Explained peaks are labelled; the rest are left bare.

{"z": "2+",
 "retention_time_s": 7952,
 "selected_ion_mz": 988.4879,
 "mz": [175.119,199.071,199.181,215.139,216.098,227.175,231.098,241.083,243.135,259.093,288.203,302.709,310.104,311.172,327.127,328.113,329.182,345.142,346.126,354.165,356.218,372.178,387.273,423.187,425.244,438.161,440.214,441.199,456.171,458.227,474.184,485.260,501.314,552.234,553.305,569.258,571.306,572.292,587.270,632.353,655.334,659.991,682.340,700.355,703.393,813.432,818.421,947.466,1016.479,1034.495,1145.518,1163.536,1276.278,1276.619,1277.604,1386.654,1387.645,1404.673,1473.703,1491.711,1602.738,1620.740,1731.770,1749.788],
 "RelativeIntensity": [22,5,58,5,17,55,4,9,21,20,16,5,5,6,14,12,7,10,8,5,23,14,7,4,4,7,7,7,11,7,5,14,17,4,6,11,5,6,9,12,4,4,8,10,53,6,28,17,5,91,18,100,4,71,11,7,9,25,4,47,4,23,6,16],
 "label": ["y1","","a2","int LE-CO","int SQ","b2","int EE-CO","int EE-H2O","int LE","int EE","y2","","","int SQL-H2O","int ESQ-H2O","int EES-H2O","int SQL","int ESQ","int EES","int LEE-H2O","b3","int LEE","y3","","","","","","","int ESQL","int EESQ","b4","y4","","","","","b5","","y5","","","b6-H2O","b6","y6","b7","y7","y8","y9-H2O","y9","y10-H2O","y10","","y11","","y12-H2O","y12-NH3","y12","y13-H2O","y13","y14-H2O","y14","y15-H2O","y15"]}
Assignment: LLEESQLESEDAMNVLR
Confidence in the match: very high, 99%
Molecular formula: C82H138N22O32S
Monoisotopic mass: 1974.9568 Da
Mass error: +2.2 ppm
Share of listed intensity explained: 89%
Backbone bonds with an ion: 15 of 16
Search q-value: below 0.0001
Protein match: Paramyosin (unc-15, P10567)
Species: Caenorhabditis elegans

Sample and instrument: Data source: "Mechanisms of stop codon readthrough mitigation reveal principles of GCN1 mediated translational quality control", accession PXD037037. Species in the dataset: Caenorhabditis elegans and Homo sapiens. Protease used: trypsin. Fragmentation: HCD; instrument: Q Exactive HF.